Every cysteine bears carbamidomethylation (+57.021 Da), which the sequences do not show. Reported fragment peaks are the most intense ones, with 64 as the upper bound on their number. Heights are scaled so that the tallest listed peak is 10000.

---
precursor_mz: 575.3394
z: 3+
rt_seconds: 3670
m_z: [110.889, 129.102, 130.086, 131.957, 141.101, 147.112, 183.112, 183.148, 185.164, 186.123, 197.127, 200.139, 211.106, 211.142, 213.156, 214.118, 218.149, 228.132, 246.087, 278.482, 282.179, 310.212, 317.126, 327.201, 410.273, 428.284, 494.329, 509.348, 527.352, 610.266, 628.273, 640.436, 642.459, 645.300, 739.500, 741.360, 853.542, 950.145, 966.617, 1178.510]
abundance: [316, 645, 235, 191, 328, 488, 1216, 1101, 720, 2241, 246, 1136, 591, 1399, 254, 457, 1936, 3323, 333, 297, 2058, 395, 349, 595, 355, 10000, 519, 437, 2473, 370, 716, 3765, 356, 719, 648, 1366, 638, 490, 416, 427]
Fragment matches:
y1-H2O 129.102
y1-NH3 130.086
y1 147.112
internal-PL-CO 183.148
internal-VI-CO 185.164
internal-NV-CO 186.123
internal-VP 197.127
a2 200.139
b2-NH3 211.106
internal-PL 211.142
internal-VI 213.156
internal-NV 214.118
y2 218.149
b2 228.132
internal-NM 246.087
internal-PLA 282.179
internal-IVP 310.212
internal-NMA 317.126
internal-INV 327.201
y4-H2O 410.273
y4 428.284
y5 527.352
b6-NH3 628.273
y6 640.436
b6 645.300
y7 739.500
b7-NH3 741.360
y8 853.542
Candidate peptides: {"LNMANTLINVIVPLAK": "99%"}
PTMs: none; Chemical formula: C78H138N20O21S; Monoisotopic mass: 1723.0066 Da; Error: -5.9 ppm; Matched intensity: 88%; Protein match: Chondroitin sulfate N-acetylgalactosaminyltransferase 1 (CSGALNACT1, Q8TDX6); Taxon: Homo sapiens; Measured neutral mass: 1722.996 Da; Order not fixed by the main ion series: L1-N2, M3-T6, P13-L14

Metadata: Material from Homo sapiens was analysed. Protein cleavage by trypsin. For these spectra the fragmentation method was HCD.